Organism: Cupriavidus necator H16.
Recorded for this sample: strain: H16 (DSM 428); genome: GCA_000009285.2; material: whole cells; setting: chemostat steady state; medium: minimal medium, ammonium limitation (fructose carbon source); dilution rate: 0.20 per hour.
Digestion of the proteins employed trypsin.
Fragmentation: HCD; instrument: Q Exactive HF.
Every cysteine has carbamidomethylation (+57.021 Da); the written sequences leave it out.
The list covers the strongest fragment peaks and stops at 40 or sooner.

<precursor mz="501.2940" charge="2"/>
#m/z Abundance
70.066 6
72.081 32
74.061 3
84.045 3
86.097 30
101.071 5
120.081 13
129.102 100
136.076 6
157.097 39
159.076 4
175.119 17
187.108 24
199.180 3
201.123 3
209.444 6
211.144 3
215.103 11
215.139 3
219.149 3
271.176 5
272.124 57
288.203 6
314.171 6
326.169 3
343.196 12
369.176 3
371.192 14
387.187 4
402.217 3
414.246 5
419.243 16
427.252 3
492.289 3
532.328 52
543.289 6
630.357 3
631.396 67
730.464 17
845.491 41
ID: GVDVVIMLR, 99%
Modified residues: none; Monoisotopic mass: 1000.5739 Da; Error: -0.5 ppm; Protein: Aspartate carbamoyltransferase catalytic subunit (pyrB, Q0K7N2); Neutral mass: 1000.573 Da
Ion assignments: 72.08 -> imm(V), 86.10 -> imm(L/I), 129.10 -> a2, 157.10 -> b2, 175.12 -> y1, 187.11 -> internal VD-CO, 215.10 -> internal VD, 271.18 -> y2-NH3, 272.12 -> b3, 288.20 -> y2, 314.17 -> internal VDV, 343.20 -> a4, 371.19 -> b4, 402.22 -> y3-NH3, 414.25 -> y7-H2O 2+, 419.24 -> y3, 427.25 -> internal DVVI, 492.29 -> precursor-H2O 2+, 532.33 -> y4, 631.40 -> y5, 730.46 -> y6, 845.49 -> y7